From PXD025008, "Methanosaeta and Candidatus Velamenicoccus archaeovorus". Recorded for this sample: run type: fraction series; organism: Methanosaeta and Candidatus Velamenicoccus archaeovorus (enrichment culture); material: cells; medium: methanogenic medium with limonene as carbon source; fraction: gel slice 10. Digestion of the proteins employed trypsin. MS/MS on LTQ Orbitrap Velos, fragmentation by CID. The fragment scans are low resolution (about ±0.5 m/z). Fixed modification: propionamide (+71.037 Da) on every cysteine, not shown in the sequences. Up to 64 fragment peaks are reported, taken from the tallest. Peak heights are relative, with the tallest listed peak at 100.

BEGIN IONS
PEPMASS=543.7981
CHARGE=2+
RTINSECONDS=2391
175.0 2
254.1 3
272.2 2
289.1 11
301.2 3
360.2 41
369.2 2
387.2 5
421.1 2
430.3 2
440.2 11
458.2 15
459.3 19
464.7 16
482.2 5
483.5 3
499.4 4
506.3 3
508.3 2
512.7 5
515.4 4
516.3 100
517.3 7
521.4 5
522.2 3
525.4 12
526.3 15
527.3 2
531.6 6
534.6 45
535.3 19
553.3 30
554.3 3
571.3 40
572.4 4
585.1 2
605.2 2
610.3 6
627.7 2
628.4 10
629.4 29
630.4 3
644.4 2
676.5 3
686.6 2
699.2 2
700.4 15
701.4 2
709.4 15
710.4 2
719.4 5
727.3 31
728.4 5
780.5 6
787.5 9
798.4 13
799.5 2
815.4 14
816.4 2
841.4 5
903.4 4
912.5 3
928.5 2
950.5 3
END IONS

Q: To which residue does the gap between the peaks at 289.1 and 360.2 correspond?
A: Observed difference: 71.1. Matching residue: alanine (A). Residue mass: 71.0.

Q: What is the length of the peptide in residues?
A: It has 11 residues.

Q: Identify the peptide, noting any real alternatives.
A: GTLDALGVANR
Estimated confidence: 99%
Not ruled out: n/a

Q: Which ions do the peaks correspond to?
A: y1 (175.0) | b3-H2O (254.1) | y2 (289.1) | y3 (360.2) | b4-H2O (369.2) | b4 (387.2) | b5-H2O (440.2) | b5 (458.2) | y4 (459.3) | y9++ (464.7) | y5 (516.3) | y5 isotope (517.3) | precursor-H2O++ (534.6) | b6-H2O (553.3) | b6-H2O isotope (554.3) | b6 (571.3) | b6 isotope (572.4) | b7-H2O (610.3) | b7 (628.4) | y6 (629.4) | y6 isotope (630.4) | y7 (700.4) | y7 isotope (701.4) | b8-H2O (709.4) | b8-H2O isotope (710.4) | b8 (727.3) | b8 isotope (728.4) | b9-H2O (780.5) | b9 or y8-NH3 (798.4) | y8 (815.4) | y8 isotope (816.4) | b10 (912.5) | y9 (928.5)

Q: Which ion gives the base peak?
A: The peak at m/z 516.3 belongs to y5, i.e. the last 5 residues (GVANR), charge 1+.

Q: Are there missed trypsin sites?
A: No.

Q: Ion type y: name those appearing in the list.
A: y1, y2, y3, y4, y5, y6, y7, y8 and y9.